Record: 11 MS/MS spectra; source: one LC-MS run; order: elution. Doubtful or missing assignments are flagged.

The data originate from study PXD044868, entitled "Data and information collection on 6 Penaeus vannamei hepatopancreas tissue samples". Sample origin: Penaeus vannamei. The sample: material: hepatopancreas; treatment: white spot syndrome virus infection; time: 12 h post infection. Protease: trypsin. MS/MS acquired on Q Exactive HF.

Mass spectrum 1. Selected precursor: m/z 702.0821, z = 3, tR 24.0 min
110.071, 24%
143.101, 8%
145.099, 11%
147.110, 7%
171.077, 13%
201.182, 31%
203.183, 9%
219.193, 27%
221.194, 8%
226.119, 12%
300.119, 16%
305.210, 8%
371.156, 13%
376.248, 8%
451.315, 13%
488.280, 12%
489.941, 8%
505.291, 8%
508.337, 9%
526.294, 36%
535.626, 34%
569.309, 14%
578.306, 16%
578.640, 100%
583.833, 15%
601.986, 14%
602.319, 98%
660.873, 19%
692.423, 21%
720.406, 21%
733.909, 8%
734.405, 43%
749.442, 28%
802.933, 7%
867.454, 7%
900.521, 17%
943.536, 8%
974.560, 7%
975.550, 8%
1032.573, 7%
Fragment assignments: 451.32 is y1 +K[+304.2054], 376.25 is b1 +[+304.2054]-A, 505.29 is b2 +E, 305.21 is whole tag
Assignment: [+304.2054]-AEVSSGSEIGK[+304.2054]K[+304.2054] [0.45]

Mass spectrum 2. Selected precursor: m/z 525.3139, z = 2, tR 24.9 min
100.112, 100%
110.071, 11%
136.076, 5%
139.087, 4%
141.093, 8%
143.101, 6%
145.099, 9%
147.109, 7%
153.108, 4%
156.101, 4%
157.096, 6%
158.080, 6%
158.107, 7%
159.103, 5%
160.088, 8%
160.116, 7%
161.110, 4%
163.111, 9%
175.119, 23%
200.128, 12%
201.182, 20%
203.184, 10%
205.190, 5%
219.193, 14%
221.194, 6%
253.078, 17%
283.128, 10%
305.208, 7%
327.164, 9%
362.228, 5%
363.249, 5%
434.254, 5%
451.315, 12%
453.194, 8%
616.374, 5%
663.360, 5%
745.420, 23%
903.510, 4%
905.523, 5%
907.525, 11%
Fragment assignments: 175.12 is y1 +R, 616.37 is y6, 434.25 is b1 +[+304.2054]-E, 663.36 is b4 +AAS
Assignment: [+304.2054]-EAASVIR [0.45]

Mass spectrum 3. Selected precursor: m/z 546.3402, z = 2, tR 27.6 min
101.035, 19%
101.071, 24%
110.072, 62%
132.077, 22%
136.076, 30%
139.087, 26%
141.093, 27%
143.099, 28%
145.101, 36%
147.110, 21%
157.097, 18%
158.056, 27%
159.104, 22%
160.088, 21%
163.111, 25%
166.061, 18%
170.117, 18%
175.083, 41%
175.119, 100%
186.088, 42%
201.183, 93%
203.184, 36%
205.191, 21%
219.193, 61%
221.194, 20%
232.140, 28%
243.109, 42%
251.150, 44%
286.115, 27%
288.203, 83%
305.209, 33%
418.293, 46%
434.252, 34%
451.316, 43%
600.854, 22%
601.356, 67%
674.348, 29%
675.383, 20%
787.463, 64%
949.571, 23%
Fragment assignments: 175.12 is y1 +R, 601.36 is y5
Assignment: [+304.2054]-SVEVVVR [0.30]; [+304.2054]-IGESLLR [0.05]
More than one sequence is compatible with the scan.

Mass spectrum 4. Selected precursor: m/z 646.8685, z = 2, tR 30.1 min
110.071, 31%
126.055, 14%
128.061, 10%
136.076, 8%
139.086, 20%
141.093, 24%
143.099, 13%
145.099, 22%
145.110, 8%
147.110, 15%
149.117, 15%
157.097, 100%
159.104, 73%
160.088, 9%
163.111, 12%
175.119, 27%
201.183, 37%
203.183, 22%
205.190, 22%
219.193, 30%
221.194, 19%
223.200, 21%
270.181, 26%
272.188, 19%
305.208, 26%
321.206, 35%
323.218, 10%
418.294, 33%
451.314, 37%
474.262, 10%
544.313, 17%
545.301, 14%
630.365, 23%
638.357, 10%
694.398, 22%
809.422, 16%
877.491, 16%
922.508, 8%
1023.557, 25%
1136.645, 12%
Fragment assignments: no ion series assigned
Assignment: no confident match

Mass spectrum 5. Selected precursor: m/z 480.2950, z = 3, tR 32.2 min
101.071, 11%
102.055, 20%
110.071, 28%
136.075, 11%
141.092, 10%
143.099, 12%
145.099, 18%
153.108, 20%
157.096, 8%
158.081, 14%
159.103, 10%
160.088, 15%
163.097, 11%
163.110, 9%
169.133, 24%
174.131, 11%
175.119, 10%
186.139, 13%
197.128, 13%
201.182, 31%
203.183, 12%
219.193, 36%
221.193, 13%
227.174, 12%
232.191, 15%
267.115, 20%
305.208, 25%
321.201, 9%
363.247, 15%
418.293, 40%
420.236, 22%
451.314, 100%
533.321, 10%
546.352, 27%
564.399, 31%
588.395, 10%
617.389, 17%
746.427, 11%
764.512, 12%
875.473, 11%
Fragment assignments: 451.31 is y1 +K[+304.2054], 564.40 is y2 +L, 418.29 is b1 +[+304.2054]-L, 546.35 is b2 +Q, 617.39 is b3 +A, 746.43 is b4 +E, 875.47 is b5 +E, 101.07 is imm Q, 102.06 is imm E, 305.21 is whole tag
Assignment: [+304.2054]-LQAEELK[+304.2054] [0.95]
Error: -1.4 ppm
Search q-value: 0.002
Protein: Laminin subunit beta-1 (C7M84_007646, A0A423TBN1)

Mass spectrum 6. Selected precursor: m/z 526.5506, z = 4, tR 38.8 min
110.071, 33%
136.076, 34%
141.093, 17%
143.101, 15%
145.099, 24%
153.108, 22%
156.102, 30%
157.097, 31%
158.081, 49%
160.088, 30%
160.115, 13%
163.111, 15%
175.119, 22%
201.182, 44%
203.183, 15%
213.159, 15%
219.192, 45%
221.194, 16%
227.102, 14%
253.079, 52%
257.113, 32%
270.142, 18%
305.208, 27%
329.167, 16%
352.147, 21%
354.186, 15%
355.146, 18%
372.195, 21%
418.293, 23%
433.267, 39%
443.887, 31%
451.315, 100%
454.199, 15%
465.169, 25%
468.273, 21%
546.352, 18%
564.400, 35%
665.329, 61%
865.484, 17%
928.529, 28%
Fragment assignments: 451.32 is y1 +K[+304.2054], 564.40 is y2 +L, 468.27 is b1 +[+304.2054]-Y, 865.48 is b4 +IFH, 665.33 is b8^2, 443.89 is b8^3, 465.17 is internal-PHDD, 110.07 is imm H, 136.08 is imm Y
Assignment: [+304.2054]-YIFHPHDDPLLK[+304.2054] [0.80]

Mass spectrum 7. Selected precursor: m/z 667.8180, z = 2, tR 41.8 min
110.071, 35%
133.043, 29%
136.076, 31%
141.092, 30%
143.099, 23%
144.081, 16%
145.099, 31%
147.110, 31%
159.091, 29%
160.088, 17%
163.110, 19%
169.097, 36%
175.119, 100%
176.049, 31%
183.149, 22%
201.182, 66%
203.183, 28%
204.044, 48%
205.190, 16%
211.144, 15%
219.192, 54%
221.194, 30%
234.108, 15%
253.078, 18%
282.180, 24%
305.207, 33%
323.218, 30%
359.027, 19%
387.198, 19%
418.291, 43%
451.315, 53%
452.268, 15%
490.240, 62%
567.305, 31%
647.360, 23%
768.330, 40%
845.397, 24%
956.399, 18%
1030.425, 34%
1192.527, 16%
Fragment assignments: no ion series assigned
Assignment: none found

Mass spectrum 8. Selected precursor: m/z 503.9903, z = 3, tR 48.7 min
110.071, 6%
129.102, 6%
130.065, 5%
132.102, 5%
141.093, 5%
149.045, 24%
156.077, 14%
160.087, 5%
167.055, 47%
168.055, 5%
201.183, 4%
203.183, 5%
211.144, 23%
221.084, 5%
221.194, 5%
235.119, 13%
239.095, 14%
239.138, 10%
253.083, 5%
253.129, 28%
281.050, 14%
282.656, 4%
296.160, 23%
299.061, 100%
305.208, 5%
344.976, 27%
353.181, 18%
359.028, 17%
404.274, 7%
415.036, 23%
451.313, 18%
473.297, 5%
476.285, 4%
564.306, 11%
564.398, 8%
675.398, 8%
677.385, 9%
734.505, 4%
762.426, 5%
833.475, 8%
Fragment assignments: 451.31 is y1 +K[+304.2054], 564.40 is y2 +L, 734.51 is y4 +GI, 677.39 is b3 +[+304.2054]-QFP, 833.48 is b5 +VG, 305.21 is whole tag
Assignment: [+304.2054]-QFPVGILK[+304.2054] [0.85]
Error: -3.3 ppm
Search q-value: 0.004
Protein: R3H-associated N-terminal domain-containing protein (C7M84_010753, A0A3R7M299)

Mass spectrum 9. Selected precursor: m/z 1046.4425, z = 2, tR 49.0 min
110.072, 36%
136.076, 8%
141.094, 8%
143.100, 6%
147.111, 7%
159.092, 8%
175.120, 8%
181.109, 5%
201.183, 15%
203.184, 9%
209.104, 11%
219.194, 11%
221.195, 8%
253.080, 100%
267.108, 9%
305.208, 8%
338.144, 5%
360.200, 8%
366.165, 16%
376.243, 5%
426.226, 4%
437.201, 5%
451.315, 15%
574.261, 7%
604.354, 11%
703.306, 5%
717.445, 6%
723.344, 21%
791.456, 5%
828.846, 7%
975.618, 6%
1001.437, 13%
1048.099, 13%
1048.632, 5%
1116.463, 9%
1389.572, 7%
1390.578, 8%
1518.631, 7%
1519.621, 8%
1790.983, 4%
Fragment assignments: no ion series assigned
Assignment: unknown

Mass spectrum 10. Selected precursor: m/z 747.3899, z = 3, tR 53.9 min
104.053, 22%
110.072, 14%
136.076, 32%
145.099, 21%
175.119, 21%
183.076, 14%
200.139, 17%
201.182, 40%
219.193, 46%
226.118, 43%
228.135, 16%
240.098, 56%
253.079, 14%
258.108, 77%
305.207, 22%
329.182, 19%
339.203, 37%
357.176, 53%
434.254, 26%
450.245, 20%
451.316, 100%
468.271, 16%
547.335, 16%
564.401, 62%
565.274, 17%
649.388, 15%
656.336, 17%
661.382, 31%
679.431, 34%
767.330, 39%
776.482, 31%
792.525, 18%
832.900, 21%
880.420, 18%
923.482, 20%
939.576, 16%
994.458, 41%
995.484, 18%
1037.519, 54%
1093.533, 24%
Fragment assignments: 451.32 is y1 +K[+304.2054], 564.40 is y2 +I, 679.43 is y3 +D, 792.53 is y4 +L, 939.58 is y5 +F, 258.11 is b3 +[+42.0106]-ASG, 357.18 is b4 +V, 183.08 is b2-18, 240.10 is b3-18, 329.18 is a4
Assignment: [+42.0106]-ASGVQVADAC[+57.0215]TQAFLDIK[+304.2054] [0.90]
Error: +0.8 ppm
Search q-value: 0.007
Protein: Cofilin/actin-depolymerizing factor (C7M84_014722, A0A3R7Q305)

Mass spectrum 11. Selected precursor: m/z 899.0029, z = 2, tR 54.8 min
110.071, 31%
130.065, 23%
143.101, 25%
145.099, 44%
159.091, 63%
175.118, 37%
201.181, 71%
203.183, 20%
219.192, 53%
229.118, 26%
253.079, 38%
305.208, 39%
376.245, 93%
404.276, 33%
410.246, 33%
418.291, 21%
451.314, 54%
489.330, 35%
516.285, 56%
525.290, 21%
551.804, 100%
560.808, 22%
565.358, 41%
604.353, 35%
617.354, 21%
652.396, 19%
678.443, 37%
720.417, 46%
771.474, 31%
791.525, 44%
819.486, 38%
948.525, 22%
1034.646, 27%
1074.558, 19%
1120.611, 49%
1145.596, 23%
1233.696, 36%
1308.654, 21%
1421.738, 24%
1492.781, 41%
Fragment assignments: 175.12 is y1 +R, 771.47 is y7, 1074.56 is y10 +GMD, 1145.60 is y11 +A, 1308.65 is y12 +Y, 1421.74 is y13 +L, 376.25 is b1 +[+304.2054]-A, 489.33 is b2 +L, 652.40 is b3 +Y
Assignment: [+304.2054]-ALYAGMDVVGLVER [0.85]
Error: +5.7 ppm
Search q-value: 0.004
Protein: RSE1/DDB1/CPSF1 first beta-propeller domain-containing protein (C7M84_002752, A0A3R7MBW7)